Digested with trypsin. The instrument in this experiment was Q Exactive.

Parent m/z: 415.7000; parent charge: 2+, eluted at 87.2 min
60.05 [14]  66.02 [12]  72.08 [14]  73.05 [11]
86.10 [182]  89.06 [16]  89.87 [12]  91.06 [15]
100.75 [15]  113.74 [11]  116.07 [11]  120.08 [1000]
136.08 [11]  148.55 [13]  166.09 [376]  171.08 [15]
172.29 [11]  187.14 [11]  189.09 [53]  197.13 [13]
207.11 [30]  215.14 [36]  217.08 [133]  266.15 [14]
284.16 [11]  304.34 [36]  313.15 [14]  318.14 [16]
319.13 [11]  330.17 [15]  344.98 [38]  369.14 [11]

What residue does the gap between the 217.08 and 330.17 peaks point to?
Delta = 113.09; match: leucine or isoleucine (L/I) (residue mass 113.08).

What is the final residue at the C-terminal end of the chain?
Residue: phenylalanine (F).

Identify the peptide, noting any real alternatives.
SEITSFF
Match probability: 85%
Lower-ranked matches: something unlisted 15%

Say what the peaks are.
166.09 = y(1), 313.15 = y(2), 217.08 = b(2), 330.17 = b(3), 60.05 = a(1), 189.09 = a(2), 187.14 = internal-IT-CO, 197.13 = internal-IT-H2O, 215.14 = internal-IT, 86.10 = imm(L/I), 120.08 = imm(F)

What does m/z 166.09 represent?
The ion observed at m/z 166.09 is y(1). It represents the last residue (F), charge 1+.

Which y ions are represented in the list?
y1 and y2.

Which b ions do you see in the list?
b2 and b3.